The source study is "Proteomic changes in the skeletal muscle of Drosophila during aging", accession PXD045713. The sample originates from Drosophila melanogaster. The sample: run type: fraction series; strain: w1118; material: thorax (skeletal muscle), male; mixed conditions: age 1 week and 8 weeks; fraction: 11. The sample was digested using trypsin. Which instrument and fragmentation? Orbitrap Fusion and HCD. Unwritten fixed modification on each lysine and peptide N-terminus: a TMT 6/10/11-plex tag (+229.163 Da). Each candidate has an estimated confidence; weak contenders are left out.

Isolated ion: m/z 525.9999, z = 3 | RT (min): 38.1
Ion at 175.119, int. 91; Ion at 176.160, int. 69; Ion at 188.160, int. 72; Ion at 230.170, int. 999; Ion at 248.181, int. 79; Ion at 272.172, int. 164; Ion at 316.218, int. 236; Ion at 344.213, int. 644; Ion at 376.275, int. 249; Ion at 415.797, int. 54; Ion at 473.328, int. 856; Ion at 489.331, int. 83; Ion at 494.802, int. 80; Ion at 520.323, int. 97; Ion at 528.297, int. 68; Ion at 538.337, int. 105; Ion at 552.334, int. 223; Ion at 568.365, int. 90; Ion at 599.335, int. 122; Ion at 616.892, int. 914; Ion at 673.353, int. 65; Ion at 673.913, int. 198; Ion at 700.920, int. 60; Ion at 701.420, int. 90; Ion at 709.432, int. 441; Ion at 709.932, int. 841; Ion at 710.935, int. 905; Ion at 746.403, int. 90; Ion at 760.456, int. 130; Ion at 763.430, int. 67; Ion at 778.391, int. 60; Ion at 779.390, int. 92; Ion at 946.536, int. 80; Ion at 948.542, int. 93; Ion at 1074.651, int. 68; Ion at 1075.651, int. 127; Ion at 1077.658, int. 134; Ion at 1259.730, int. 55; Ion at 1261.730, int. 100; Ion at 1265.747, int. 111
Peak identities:
y1: 376.275
y2: 473.328
y3^2+: 415.797
y4^2+: 489.331
y6^2+: 568.365
y7^2+: 616.892
b1: 344.213
b3: 528.297
b4: 599.335
b5: 746.403
b6^2+: 552.334
a1: 316.218
parent-NH3^3+: 520.323
internal-PSAFK: 760.456
tag ion: 230.170
Candidate peptides:
1) NPSAFKPK | 99%
Elemental formula: C65[13C]12H125N14[15N]3O17
Calculated monoisotopic mass: 1574.9753 Da
Matched intensity: 53%
Bond coverage: 7 of 7
Neutral mass: 1574.978 Da